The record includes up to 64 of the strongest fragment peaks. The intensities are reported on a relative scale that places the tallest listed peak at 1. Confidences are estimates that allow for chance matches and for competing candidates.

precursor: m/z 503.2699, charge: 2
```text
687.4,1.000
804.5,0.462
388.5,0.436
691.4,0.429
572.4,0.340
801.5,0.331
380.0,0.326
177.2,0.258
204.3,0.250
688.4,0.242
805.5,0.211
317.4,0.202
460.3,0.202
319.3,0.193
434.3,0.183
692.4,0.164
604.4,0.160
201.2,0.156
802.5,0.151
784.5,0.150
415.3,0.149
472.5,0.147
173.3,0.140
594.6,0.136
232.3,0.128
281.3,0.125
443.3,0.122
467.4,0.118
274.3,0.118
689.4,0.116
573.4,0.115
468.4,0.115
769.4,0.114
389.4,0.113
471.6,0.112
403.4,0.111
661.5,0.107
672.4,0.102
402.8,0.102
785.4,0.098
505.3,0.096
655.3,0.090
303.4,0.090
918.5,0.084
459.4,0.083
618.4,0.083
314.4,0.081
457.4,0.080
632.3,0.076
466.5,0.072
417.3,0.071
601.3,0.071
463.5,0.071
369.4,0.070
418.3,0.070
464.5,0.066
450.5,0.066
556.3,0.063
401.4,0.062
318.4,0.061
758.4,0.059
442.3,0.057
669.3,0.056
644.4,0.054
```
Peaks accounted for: 204.3 y2 +GK, 317.4 y3 +L, 388.5 y4 +A, 572.4 y6 +AL, 687.4 y7 +D, 801.5 y8 +N, 401.4 y8^2, 319.3 b2 +(+57.02)-FN, 434.3 b3 +D, 505.3 b4 +A, 618.4 b5 +L, 417.3 b3-NH3, 601.3 b5-NH3, 672.4 b6-NH3, 177.2 a1, 784.5 b7-H2O or y8-NH3, 389.4 y4 isotope, 573.4 y6 isotope, 688.4 y7 isotope
Suggested sequence: (+57.02)-FNDALALGK (80%) or none of these (20%)

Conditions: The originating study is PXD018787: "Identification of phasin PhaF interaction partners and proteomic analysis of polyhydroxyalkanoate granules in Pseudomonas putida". Species sampled: Pseudomonas putida KT2440. Recorded for this sample: strain: KT2440; material: PHA granules; medium: M63 nitrogen-limited minimal medium with 15 mM sodium octanoate; time: 24 hours; extract: sucrose gradient granule isolation. Protease: trypsin. The fragmentation method was CID, and the measurements were made on LTQ Orbitrap Velos. Low-resolution MS/MS; allow 0.5 m/z on fragment masses.